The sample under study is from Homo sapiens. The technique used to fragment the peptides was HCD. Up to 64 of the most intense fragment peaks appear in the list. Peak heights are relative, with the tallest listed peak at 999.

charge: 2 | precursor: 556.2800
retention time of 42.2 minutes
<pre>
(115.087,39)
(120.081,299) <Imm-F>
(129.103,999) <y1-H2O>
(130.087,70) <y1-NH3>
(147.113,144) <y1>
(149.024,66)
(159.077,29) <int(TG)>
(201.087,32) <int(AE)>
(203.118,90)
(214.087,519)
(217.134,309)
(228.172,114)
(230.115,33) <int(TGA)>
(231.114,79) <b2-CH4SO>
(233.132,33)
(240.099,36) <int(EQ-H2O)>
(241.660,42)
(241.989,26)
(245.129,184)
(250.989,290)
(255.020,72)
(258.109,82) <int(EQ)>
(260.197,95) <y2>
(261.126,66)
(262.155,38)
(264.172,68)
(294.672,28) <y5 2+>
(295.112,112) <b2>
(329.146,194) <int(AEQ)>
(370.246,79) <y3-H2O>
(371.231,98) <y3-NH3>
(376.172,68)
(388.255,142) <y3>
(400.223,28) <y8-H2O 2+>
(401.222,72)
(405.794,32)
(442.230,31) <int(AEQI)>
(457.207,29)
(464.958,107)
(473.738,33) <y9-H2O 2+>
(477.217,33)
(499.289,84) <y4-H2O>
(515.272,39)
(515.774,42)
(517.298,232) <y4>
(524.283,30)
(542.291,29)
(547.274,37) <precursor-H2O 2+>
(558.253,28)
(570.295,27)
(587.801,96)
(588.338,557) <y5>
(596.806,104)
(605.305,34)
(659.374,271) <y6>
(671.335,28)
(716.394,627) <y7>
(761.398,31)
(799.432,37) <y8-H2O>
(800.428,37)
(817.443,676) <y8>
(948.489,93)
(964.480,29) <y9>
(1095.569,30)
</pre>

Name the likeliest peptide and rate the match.
FM[Oxidation]TGAAEQIK (confidence 0.90)

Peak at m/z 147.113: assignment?
m/z 147.113 represents y1, namely the last residue (K), charge 1+.

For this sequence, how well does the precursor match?
The expected m/z is 556.2762, making the error +6.7 ppm.